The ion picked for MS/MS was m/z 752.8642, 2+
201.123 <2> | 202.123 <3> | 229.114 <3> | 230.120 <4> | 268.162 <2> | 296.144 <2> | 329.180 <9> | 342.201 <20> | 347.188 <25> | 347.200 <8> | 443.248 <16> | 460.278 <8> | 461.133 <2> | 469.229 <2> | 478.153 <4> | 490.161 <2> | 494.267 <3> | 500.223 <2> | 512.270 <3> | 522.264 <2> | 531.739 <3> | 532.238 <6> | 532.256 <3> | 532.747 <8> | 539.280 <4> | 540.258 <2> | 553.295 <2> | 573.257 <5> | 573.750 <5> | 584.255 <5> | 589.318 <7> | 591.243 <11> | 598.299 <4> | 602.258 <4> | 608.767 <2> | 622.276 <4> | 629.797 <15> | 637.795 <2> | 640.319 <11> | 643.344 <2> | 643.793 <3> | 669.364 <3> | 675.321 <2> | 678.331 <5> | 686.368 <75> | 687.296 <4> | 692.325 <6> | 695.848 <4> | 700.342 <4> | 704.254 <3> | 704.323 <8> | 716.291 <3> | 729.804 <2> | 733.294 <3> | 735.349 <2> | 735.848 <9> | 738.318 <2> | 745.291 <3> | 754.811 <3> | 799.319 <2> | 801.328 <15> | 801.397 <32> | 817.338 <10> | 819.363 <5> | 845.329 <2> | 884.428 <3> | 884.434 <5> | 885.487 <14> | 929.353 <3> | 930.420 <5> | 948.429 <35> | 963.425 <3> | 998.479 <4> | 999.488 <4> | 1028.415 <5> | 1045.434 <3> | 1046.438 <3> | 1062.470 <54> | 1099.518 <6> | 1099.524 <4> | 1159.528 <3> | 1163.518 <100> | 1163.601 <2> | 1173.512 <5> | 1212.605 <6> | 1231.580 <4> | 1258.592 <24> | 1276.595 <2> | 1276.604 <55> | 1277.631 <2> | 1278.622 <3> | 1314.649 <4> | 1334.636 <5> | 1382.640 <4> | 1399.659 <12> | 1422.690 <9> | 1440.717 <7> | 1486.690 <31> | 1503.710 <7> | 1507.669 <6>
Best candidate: DLLTNM[Oxidation]DPEIEAK, probability 0.99
Elemental formula: C63H105N15O25S
Calculated mass: 1503.7127 Da
Precursor error: +0.8 ppm
Matched intensity: 63%
Cleavages seen: 9 of 12
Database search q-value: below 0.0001
Protein match: Angiotensinogen (agt, A0A8D0DFR4)
Position in protein: 374-386
Order taken from the database: D1-L2, E11-K13
Assignments: y10 (1163.518); y6 (686.368); y11 (1276.604); y9 (1062.470); y8 (948.429); y7 (801.397); y3 (347.188); y11-H2O (1258.592); b3 (342.201); b4 (443.248); y11-H2O++ (629.797); y3-H2O (329.180); y4 (460.278); b6 (704.323); y5 (589.318); y10-CH4SO (1099.518); y11-CH4SO (1212.605); y10-H2O++ (573.257); y10-NH3++ (573.750); y8-H2O (930.420); y8-CH4SO (884.434); b9-NH3 (1028.415); y9-CH4SO 13C (999.488); y9-CH4SO (998.479); b5-H2O (539.280); b6-NH3 (687.296); y9++ (531.739); b2 (229.114); b9 13C (1046.438); b9 (1045.434); a2 (201.123); PEIE internal (469.229); b5-NH3 (540.258)

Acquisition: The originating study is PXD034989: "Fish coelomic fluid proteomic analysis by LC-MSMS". Proteins were digested with trypsin. Analysis was carried out on timsTOF Pro.